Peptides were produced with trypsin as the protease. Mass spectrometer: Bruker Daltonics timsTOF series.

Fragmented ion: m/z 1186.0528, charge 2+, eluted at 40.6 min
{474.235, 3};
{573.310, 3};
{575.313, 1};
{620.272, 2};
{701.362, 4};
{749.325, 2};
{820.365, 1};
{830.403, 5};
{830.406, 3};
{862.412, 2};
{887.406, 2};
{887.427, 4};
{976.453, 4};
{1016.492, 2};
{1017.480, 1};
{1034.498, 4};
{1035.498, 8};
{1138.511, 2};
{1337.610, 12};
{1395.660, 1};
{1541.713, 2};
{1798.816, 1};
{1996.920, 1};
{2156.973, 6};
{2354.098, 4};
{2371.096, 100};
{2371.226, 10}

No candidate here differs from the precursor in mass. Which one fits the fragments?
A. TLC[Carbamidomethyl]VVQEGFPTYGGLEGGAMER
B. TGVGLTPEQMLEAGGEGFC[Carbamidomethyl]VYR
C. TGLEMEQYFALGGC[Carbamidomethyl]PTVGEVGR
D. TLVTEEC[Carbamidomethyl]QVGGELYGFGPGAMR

A: TLC[Carbamidomethyl]VVQEGFPTYGGLEGGAMER.

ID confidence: 0.99
What each peak is:
| m/z | ion |
|---|---|
| 474.235 | b4 |
| 573.310 | b5 |
| 620.272 | y6 |
| 701.362 | b6 |
| 749.325 | y7 |
| 830.406 | b7 |
| 862.412 | y8 |
| 887.427 | b8 |
| 976.453 | y10 |
| 1016.492 | b9-H2O |
| 1017.480 | b9-NH3 |
| 1034.498 | b9 |
| 1337.610 | y13 |
| 1395.660 | b12 |
| 1541.713 | y15 |
| 1798.816 | y17 |
| 1996.920 | y19 |
| 2156.973 | y20 |
| 2371.096 | prec |